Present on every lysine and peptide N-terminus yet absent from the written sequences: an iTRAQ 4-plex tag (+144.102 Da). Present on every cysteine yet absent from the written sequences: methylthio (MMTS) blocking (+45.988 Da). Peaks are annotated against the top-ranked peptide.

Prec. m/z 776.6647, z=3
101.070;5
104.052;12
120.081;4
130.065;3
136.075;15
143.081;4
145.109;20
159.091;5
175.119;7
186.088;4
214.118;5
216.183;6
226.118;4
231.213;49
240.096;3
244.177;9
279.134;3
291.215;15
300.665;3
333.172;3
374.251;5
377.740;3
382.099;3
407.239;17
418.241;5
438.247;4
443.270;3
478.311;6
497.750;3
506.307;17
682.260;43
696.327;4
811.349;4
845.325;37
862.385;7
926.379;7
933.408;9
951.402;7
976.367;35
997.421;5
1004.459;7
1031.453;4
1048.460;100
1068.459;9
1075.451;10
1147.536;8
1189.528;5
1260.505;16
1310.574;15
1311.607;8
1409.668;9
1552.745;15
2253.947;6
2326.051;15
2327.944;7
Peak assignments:
ion	m/z
y(1) +K	291.215
y(2) +M[Oxidation]	438.247
y(4) +EE	696.327
y(5) +D	811.349
y(6) +D	926.379
y(7) +A	997.421
y(8) +A	1068.459
b(3) +SSV	418.241
b(5) +CD	682.260
b(6) +Y	845.325
b(7) +M	976.367
b(8) +V	1075.451
b(10) +NA	1260.505
y(2)-CH4SO	374.251
y(6)-CH4SO	862.385
y(8)-CH4SO	1004.459
int(AAA)	214.118
M immonium	104.052
Y immonium	136.075
cleaved tag	145.109
Interpretation: SSVCDYMVNAAADDEEM[Oxidation]K
Estimated confidence: very high
Modified residues: oxidation on M17; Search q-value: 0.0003

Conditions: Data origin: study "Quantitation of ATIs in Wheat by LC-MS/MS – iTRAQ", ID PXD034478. Species in the dataset: Triticum aestivum and Triticum turgidum subsp. durum. Conditions of this sample: material: wholemeal flour (grain); extract: total extractable protein (50% 1-propanol, Tris-HCl, DTT), tryptic peptides; itraq mix: control cultivar (114, 116) and ATI-silenced line (115, 117). Proteolytic enzyme: trypsin. The peptides were measured on Q Exactive HF.